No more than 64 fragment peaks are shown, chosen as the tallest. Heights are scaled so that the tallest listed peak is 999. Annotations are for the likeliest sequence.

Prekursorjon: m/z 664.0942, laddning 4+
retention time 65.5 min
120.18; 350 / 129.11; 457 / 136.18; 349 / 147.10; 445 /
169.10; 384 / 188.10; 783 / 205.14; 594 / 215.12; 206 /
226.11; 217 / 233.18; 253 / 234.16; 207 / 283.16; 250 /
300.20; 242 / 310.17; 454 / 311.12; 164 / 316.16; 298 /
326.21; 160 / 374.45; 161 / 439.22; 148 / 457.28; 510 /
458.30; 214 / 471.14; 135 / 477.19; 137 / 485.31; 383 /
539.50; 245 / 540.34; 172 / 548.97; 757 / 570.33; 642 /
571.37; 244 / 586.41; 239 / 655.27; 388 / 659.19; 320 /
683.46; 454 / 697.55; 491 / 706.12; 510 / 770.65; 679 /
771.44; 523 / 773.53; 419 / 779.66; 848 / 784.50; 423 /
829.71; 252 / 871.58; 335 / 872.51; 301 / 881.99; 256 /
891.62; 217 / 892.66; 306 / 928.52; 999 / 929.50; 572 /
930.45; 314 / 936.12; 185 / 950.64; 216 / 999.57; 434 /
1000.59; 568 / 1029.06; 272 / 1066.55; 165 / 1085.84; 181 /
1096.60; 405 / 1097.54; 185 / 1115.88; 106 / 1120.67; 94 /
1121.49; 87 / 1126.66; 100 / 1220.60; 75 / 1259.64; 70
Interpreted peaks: {"immonium F": 120.18, "y1-H2O": 129.11, "immonium Y": 136.18, "y1": 147.10, "b3-NH3": 283.16, "b3": 300.20, "y2": 310.17, "y3-H2O": 439.22, "y3": 457.28, "y3 13C": 458.30, "b13^3": 471.14, "b5": 485.31, "y10^2": 548.97, "y4": 570.33, "y4 13C": 571.37, "b7": 655.27, "y5": 683.46, "b13^2": 706.12, "b14^2": 779.66, "y6": 784.50, "y7": 871.58, "y15^2": 881.99, "y8": 928.52, "y8 13C": 929.50, "y16^2": 950.64, "y9": 999.57, "y10": 1096.60, "y10 13C": 1097.54, "y20^2": 1120.67}
What it could be:
1) NGQNAAVVHRFESFPAGSTLIFYK (confidence 99%)
Modifications: none | Calculated mass: 2652.3449 Da | Mass error: +1.1 ppm | Share of listed intensity explained: 54% | Backbone bonds with an ion: 17 of 23 | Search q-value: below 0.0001 | From protein: Torsin-1A-interacting protein 1 (TOR1AIP1, Q5JTV8) | Position in protein: 471-494 | Precursor neutral mass: 2652.348 Da

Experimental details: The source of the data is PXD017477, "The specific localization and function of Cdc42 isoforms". Sample origin: Homo sapiens. GFP-Trap pull-down from transfected HEK cell lysates, on-bead trypsin/LysC digestion, C18 StageTip desalting; nanoLC C18 50 cm, 100 min gradient, Orbitrap Fusion with HCD and ion-trap MS/MS; Sequest HT/Proteome Discoverer search results (.msf). Conditions of this sample: strain: HEK; material: cell lysate; extract: GFP-Trap immunoprecipitation, on-bead trypsin/LysC digest; time: 2 days after transfection. Proteins were digested with trypsin. MS/MS on Orbitrap Fusion, fragmentation by HCD. Low-resolution MS/MS; allow 0.5 m/z on fragment masses.